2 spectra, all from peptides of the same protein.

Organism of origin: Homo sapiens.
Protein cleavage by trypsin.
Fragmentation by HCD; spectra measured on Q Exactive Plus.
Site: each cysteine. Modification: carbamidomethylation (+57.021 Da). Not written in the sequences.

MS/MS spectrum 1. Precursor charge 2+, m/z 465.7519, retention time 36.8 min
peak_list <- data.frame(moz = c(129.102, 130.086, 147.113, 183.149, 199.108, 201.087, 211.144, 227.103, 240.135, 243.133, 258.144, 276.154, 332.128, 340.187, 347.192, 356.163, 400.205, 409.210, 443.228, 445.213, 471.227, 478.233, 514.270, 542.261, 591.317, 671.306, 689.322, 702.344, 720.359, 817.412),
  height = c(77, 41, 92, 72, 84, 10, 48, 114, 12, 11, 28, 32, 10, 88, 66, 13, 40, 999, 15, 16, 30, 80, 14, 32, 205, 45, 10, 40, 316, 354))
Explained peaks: 129.102 y1-H2O, 130.086 y1-NH3, 147.113 y1, 183.149 a2, 199.108 PE-CO internal, 211.144 b2, 227.103 PE internal, 340.187 b3, 400.205 y7-H2O 2+, 409.210 y7 2+, 445.213 SLM[Oxidation]P internal, 591.317 y5, 671.306 PESLM[Oxidation]P internal, 702.344 y6-H2O, 720.359 y6, 817.412 y7
Candidates, best first: {"LPESLM[Oxidation]PK": "95%"}

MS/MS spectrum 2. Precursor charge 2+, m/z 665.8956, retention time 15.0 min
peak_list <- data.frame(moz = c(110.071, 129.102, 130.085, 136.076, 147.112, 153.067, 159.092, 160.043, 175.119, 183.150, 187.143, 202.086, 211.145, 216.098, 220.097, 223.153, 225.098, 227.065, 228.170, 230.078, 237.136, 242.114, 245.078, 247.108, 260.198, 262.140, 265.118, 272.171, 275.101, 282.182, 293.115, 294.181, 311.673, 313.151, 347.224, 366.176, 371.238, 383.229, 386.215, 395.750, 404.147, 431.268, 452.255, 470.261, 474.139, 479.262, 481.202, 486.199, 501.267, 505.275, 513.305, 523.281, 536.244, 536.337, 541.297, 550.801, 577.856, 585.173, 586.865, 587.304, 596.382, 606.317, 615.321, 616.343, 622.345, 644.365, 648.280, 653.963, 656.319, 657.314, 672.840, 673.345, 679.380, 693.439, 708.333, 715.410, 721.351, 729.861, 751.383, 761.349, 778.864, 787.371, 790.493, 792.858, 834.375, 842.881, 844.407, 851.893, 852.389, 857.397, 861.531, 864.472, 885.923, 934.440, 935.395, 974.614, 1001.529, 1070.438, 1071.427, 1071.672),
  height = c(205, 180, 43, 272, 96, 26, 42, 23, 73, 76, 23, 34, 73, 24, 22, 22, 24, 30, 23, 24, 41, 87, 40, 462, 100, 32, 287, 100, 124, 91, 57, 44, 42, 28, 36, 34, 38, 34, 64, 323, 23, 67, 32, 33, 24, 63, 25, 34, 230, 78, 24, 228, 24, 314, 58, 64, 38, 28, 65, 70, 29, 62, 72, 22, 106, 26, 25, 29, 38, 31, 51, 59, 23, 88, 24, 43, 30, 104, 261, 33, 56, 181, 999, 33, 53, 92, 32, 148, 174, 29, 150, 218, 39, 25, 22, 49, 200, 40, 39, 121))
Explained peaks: 175.119 y1, 242.114 b3-H2O, 282.182 PLA internal, 347.224 y6 2+, 371.238 y3, 383.229 TPLA internal, 395.750 y7 2+, 431.268 y8 2+, 452.255 b5-H2O, 470.261 b5, 513.305 a6, 536.337 y10 2+, 541.297 b6, 577.856 y11-H2O 2+, 586.865 y11 2+, 596.382 y5, 693.439 y6, 790.493 y7, 861.531 y8, 974.614 y9, 1071.672 y10
Candidates, best first: {"GTTPLAPPPKPVR": "99%"}

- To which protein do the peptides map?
  RalBP1-associated Eps domain-containing protein 1 (REPS1, Q96D71).

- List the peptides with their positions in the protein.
  LPESLMPK (363-370), GTTPLAPPPKPVR (692-704).

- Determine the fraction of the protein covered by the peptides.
  21 of 796 residues, which is 3%.